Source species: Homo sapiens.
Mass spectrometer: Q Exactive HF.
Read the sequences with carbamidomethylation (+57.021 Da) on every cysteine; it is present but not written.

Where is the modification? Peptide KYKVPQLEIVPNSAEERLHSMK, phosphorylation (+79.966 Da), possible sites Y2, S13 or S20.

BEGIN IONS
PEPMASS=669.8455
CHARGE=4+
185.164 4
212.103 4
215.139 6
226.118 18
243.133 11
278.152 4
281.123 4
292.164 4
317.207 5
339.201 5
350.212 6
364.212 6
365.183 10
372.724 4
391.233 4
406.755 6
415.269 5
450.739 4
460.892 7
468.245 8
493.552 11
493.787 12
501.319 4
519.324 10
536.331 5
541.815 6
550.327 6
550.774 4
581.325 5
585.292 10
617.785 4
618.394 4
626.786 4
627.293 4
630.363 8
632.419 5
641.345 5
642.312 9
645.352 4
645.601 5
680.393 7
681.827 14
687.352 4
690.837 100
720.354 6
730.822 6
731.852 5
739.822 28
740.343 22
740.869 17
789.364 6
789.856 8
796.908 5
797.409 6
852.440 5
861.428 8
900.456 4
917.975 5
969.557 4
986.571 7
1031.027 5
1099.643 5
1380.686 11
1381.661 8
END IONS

Take y_3+ at 365.183, y_7++ at 450.739 and y_7+ at 900.456: this evidence fits S13 and not S20. A fit to y_12+++ at 493.552, b_8++ at 493.787 and y_12++ at 739.822 is obtained with S13 and not with Y2. The site is S13, and the peptide is written KYKVPQLEIVPNS[Phospho]AEERLHSMK.

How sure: high, 98%
Explained peaks: [(212.10, "int(PN)"), (215.14, "int(LE-CO)"), (226.12, "int(PQ)"), (243.13, "int(LE)"), (278.15, "y_2+"), (292.16, "b_2+"), (339.20, "int(PQL)"), (364.21, "b_6-NH3++"), (365.18, "y_3+"), (372.72, "b_6++"), (391.23, "int(YKV)"), (450.74, "y_7++"), (468.25, "int(PQLE)"), (493.55, "y_12+++"), (493.79, "b_8++"), (501.32, "b_4-H2O+"), (519.32, "b_4+"), (541.82, "b_9-NH3++"), (550.33, "b_9++"), (550.77, "y_9++"), (581.33, "int(PQLEI)"), (585.29, "y_10-H3PO4++"), (642.31, "y_11-H3PO4++"), (645.35, "parent-H3PO4++++"), (645.60, "parent-H3PO4++++ isotope"), (680.39, "int(PQLEIV)"), (690.84, "y_12-H3PO4++"), (730.82, "y_12-H2O++"), (739.82, "y_12++"), (789.36, "y_13++"), (789.86, "y_13++ isotope"), (796.91, "y_14-H3PO4++"), (797.41, "y_14-H3PO4++ isotope"), (861.43, "y_15-H3PO4++"), (900.46, "y_7+"), (917.98, "y_16-H3PO4++"), (969.56, "b_8-NH3+"), (986.57, "b_8+"), (1099.64, "b_9+"), (1380.69, "y_12-H3PO4+")]